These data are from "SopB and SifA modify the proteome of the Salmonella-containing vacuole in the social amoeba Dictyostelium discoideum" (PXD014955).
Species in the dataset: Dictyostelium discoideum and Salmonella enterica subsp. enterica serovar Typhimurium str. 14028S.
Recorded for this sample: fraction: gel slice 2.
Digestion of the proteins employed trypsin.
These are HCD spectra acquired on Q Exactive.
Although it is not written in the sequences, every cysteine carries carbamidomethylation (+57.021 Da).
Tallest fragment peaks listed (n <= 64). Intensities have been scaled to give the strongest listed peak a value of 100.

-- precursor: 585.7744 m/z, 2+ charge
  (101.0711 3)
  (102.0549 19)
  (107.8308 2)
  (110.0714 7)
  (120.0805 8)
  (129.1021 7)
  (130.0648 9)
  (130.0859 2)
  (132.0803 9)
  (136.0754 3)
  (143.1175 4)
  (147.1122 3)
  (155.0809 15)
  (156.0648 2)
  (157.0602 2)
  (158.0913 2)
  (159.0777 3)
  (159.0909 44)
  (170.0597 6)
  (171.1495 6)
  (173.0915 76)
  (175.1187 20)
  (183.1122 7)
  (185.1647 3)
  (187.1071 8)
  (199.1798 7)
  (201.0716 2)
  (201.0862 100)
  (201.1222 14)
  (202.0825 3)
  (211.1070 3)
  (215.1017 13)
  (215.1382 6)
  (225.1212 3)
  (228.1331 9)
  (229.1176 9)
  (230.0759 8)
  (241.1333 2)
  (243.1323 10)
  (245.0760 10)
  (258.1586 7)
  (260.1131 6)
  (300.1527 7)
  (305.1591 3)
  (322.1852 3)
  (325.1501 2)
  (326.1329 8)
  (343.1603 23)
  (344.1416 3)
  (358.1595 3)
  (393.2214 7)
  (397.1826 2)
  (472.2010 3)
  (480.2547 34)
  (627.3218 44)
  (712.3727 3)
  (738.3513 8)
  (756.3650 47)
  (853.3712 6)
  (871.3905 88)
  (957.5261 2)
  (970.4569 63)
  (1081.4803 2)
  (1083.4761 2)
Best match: AEVDEFSAFR
Confidence in the match: confident
Formula: C52H75N13O18
Calculated monoisotopic mass: 1169.5353 Da
Matched intensity: 71%
Bonds covered: 8 of 9
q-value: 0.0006
From protein: Translocon-associated protein subunit gamma (ssr3, Q55GT5)
Protein positions: 2-11
Measured neutral mass: 1169.534 Da
Peak assignments: 102.0549 = imm(E) | 120.0805 = imm(F) | 158.0913 = y1-NH3 | 173.0915 = a2 | 175.1187 = y1 | 187.1071 = internal VD-CO | 201.0862 = b2 | 201.1222 = internal EV-CO | 211.1070 = internal EV-H2O | 215.1017 = internal VD | 229.1176 = internal EV | 245.0760 = internal DE | 300.1527 = b3 | 305.1591 = y2-NH3 | 322.1852 = y2 | 326.1329 = internal EVD-H2O | 344.1416 = internal EVD | 393.2214 = y3 | 480.2547 = y4 | 627.3218 = y5 | 738.3513 = y6-H2O | 756.3650 = y6 | 853.3712 = y7-H2O | 871.3905 = y7 | 970.4569 = y8 | 1081.4803 = y9-H2O